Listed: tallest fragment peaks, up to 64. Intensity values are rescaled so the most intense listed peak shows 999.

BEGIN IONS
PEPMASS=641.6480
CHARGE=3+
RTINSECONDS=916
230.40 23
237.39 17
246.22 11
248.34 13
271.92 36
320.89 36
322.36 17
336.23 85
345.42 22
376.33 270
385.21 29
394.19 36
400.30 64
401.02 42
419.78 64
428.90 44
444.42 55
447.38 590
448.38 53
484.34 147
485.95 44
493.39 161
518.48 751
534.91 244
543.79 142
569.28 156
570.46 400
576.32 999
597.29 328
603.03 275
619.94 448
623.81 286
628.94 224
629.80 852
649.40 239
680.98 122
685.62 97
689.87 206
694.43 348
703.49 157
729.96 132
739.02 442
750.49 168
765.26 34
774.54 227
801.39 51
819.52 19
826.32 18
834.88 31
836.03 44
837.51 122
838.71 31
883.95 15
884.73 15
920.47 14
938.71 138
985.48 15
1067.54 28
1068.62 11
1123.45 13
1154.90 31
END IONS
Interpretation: (tmt)-SRS(ph)ESETSTMAAK(tmt), 50% or (tmt)-S(ph)RSESETSTMAAK(tmt), 50%
Localization is not certain.
Protein match: Protein ARK2N (ARK2N, Q96B23) | Protein positions: 143-155
Fragment ions under the best match: 376.33: y1, 447.38: y2, 518.48: y3, 649.40: y4, 750.49: y5, 837.51: y6, 938.71: y7, 1067.54: y8, 320.89: b3²⁺, 385.21: b4²⁺, 428.90: b5²⁺, 985.48: b6, 493.39: b6²⁺, 543.79: b7²⁺, 703.49: b10²⁺, 739.02: b11²⁺, 774.54: b12²⁺, 271.92: b3-H3PO4²⁺, 336.23: b4-H3PO4²⁺, 444.42: b6-H3PO4²⁺, 484.34: b6-H2O²⁺, 628.94: b9-H2O²⁺, 694.43: b10-H2O²⁺, 689.87: b11-H3PO4²⁺, 729.96: b11-H2O²⁺, 448.38: y2 isotope, 838.71: y6 isotope, 1068.62: y8 isotope

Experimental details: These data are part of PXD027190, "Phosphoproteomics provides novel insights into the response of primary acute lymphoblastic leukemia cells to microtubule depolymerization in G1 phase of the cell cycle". Taxon: Homo sapiens. Conditions of this sample: strain: ALL-5 primary acute lymphoblastic leukemia cells; material: cells (G1 phase, elutriated); health: acute lymphoblastic leukemia; medium: Iscove's Modified Dulbecco's Medium with supplements; extract: phosphopeptide enriched (TiO2 and Fe-NTA). Enzymatic digestion was performed using trypsin. Spectra from Orbitrap Fusion Lumos. Fragments were measured at unit resolution, so match them within 0.5 m/z.